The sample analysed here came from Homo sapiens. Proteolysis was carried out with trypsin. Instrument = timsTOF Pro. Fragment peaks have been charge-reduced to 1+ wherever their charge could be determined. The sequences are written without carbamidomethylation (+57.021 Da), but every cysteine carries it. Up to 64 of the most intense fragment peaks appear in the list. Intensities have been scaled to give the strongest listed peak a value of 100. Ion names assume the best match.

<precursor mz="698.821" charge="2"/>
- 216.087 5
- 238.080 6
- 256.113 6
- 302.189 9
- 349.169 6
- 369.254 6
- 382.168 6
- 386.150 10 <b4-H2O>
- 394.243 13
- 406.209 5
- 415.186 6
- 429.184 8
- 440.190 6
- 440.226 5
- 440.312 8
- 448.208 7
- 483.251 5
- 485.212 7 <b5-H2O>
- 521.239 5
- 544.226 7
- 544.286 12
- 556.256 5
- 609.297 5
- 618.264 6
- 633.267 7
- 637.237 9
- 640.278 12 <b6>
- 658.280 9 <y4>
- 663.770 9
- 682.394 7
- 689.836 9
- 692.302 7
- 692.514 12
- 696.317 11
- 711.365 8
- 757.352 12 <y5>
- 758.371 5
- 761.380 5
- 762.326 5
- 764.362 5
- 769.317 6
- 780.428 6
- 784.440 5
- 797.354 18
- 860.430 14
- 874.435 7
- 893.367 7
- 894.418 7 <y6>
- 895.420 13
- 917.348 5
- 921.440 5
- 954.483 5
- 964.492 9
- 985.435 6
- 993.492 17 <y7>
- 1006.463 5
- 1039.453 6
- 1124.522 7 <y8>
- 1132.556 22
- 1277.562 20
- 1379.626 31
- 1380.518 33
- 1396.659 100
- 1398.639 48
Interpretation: GNTMVHVCWHR
Reliability: 0.90
Modifications: only the fixed ones | Monoisotopic mass: 1395.6288 Da | Bonds covered: 5 of 10 | Protein match: FERM, ARHGEF and pleckstrin domain-containing protein 1 (FARP1, Q9Y4F1) | Position in protein: 908-918 | Organism: Homo sapiens | Neutral mass: 1395.627 Da | Order not fixed by the main ion series: G1-T3, C8-R11